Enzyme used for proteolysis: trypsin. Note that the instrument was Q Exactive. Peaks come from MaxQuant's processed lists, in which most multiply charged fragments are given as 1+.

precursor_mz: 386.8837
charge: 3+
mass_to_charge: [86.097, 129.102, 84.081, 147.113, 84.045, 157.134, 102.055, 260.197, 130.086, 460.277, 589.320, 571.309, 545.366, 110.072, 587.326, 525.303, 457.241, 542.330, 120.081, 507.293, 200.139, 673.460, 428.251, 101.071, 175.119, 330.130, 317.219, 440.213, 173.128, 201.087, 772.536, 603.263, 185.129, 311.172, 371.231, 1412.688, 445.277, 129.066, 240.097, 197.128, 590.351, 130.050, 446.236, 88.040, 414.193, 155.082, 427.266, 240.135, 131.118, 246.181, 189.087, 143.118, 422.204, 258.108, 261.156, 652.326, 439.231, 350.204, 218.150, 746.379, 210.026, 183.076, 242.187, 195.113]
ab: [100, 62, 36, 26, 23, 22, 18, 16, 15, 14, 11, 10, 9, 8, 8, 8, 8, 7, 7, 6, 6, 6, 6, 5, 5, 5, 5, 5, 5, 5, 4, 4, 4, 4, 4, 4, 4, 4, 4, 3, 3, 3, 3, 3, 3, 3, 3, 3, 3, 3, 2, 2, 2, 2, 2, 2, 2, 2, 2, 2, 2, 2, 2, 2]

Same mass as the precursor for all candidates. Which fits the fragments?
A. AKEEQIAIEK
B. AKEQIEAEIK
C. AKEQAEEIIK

B
Matches among the b and y ions: 3 for A, 6 for B and 4 for C.

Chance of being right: 0.99
Identified fragments: 86.097 = L/I immonium | 129.102 = y1-18 | 84.081 = K-17 immonium | 147.113 = y1 | 84.045 = E-18 immonium | 102.055 = E immonium | 260.197 = y2 | 130.086 = y1-17 | 460.277 = y4 | 589.320 = y5 | 571.309 = y5-18 | 457.241 = b4 | 200.139 = b2 | 101.071 = Q immonium | 330.130 = int EAE | 440.213 = b4-17 | 311.172 = b3-18 | 371.231 = y3-18 | 439.231 = b4-18 | 242.187 = y2-18